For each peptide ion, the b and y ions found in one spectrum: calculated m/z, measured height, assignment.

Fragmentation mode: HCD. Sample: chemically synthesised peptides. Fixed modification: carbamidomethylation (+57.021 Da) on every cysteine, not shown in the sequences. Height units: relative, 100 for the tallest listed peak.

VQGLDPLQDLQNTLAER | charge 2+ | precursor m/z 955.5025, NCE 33
• 175.119 — 14 = y1
• 228.134 — 42 = b2
• 285.156 — 38 = b3
• 304.162 — 7 = y2
• 375.199 — 14 = y3
• 398.240 — 4 = b4
• 488.283 — 6 = y4
• 513.267 — 12 = b5
• 589.330 — 6 = y5
• 594.304 — 2 = y10²⁺
• 650.846 — 1 = y11²⁺
• 699.373 — 12 = y12²⁺
• 703.373 — 15 = y6
• 723.404 — 3 = b7
• 756.886 — 1 = y13²⁺
• 813.428 — 2 = y14²⁺
• 831.432 — 17 = y7
• 851.462 — 2 = b8
• 944.516 — 29 = y8
• 1059.543 — 40 = y9
• 1079.573 — 1 = b10
• 1187.601 — 31 = y10
• 1300.686 — 10 = y11
• 1321.675 — 1 = b12
• 1397.738 — 100 = y12
• 1512.765 — 19 = y13
• 1625.849 — 2 = y14
• 1682.871 — 12 = y15

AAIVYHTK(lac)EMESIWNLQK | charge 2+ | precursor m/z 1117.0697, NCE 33
• 147.113 — 59 = y1
• 256.166 — 100 = b3
• 355.234 — 37 = b4
• 388.255 — 57 = y3
• 688.378 — 47 = y5
• 756.404 — 46 = b7
• 1044.017 — 40 = b17²⁺
• 1085.563 — 51 = b9
• 1345.646 — 44 = b11
• 1432.678 — 86 = b12

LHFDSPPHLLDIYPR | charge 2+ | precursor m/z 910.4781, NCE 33
• 175.119 — 100 = y1
• 251.150 — 66 = b2
• 398.219 — 20 = b3
• 548.319 — 25 = y4
• 562.317 — 6 = y9²⁺
• 610.843 — 12 = y10²⁺
• 697.330 — 8 = b6
• 776.430 — 11 = y6
• 853.936 — 21 = y14²⁺
• 1123.626 — 17 = y9
• 1220.679 — 54 = y10
• 1307.711 — 38 = y11
• 1422.738 — 48 = y12
• 1569.806 — 22 = y13

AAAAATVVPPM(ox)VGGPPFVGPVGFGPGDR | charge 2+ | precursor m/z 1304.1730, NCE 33
• 143.081 — 8 = b2
• 175.119 — 27 = y1
• 214.119 — 43 = b3
• 285.156 — 58 = b4
• 356.193 — 29 = b5
• 444.220 — 17 = y4
• 457.241 — 43 = b6
• 501.242 — 32 = y5
• 556.309 — 29 = b7
• 648.310 — 8 = y6
• 655.377 — 9 = b8
• 699.862 — 21 = y14²⁺
• 705.331 — 24 = y7
• 901.453 — 20 = y9
• 928.462 — 16 = y19²⁺
• 958.474 — 73 = y10
• 976.988 — 100 = y20²⁺
• 996.518 — 8 = b11
• 1057.542 — 17 = y11
• 1301.664 — 21 = y13
• 1398.716 — 41 = y14
• 1455.738 — 21 = y15
• 1512.759 — 45 = y16
• 1611.828 — 15 = y17
• 1758.863 — 5 = y18
• 1855.916 — 6 = y19
• 1952.969 — 46 = y20

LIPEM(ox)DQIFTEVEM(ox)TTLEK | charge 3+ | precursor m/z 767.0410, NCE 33
• 147.113 — 77 = y1
• 227.175 — 79 = b2
• 276.155 — 26 = y2
• 389.239 — 38 = y3
• 490.287 — 36 = y4
• 591.335 — 57 = y5
• 672.324 — 11 = y11²⁺
• 738.370 — 49 = y6
• 843.392 — 57 = b7
• 867.413 — 100 = y7
• 956.476 — 36 = b8
• 966.481 — 92 = y8
• 1095.524 — 42 = y9
• 1196.572 — 77 = y10
• 1333.634 — 14 = b11
• 1343.640 — 49 = y11

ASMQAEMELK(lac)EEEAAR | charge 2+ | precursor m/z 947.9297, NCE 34
• 175.119 — 100 = y1
• 317.193 — 13 = y3
• 446.236 — 12 = y4
• 489.213 — 9 = b5
• 575.278 — 15 = y5
• 704.321 — 20 = y6
• 904.437 — 34 = y7
• 1017.521 — 41 = y8
• 1146.564 — 42 = y9
• 1277.604 — 38 = y10
• 1406.647 — 30 = y11
• 1477.684 — 36 = y12

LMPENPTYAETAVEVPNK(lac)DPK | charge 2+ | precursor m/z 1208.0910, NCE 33
• 147.113 — 10 = y1
• 244.166 — 55 = y2
• 245.132 — 8 = b2
• 770.404 — 100 = y6
• 869.473 — 18 = y7
• 1097.584 — 18 = y9
• 1168.621 — 16 = y10
• 1269.668 — 17 = y11
• 1398.711 — 13 = y12
• 1469.748 — 16 = y13